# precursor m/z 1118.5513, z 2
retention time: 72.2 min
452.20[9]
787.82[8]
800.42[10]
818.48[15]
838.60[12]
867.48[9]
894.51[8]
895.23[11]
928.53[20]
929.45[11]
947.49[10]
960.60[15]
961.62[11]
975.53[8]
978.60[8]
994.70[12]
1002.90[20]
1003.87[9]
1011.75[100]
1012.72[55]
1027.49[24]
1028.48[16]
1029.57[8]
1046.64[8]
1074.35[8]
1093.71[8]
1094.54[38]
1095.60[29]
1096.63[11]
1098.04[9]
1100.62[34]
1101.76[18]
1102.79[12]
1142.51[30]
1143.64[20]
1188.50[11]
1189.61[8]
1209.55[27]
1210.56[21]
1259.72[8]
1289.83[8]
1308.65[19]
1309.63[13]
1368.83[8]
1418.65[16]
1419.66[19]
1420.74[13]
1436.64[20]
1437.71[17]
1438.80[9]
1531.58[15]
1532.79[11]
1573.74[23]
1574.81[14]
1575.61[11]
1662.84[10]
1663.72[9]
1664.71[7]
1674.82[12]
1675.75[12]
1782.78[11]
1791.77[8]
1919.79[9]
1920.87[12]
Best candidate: VDSFLTHQVDFELMQEIGK
Estimated confidence: 0.99
Modified residues: none
Molecular formula: C100H154N24O32S
Calculated monoisotopic mass: 2235.0882 Da
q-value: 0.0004
Source protein: Xanthine phosphoribosyltransferase (xpt, Q8E5B5)
Protein positions: 22-40
Fragment annotation: y7 at 818.48, y8 +E at 947.49, y9 +F at 1094.54, y10 +D at 1209.55, y11 +V at 1308.65, y12 +Q at 1436.64, y13 +H at 1573.74, y13++ at 787.82, y14 +T at 1674.82, y15++ +L at 894.51, y17++ +SF at 1011.75, b8 at 928.53, b9 +V at 1027.49, b10 +D at 1142.51, b12 +FE at 1418.65, b13 +L at 1531.58, b14 +M at 1662.84, b16 +QE at 1919.79, b16++ at 960.60, y12-NH3 at 1419.66, b7 or y7-H2O at 800.42, b9 isotope at 1028.48, y9 isotope at 1095.60, b10 isotope at 1143.64, y10 isotope at 1210.56, y11 isotope at 1309.63, y12-NH3 isotope at 1420.74, y12 isotope at 1437.71, y13 isotope at 1574.81, b14 isotope at 1663.72, y14 isotope at 1675.75, b16 isotope at 1920.87

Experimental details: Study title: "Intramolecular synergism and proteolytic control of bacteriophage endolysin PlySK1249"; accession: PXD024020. The study's record names Streptococcus agalactiae FSL S3-026 and Streptococcus dysgalactiae subsp. equisimilis SK1249. The peptides come from proteins digested with trypsin. Fragment masses are of low resolution, good to about 0.5 m/z.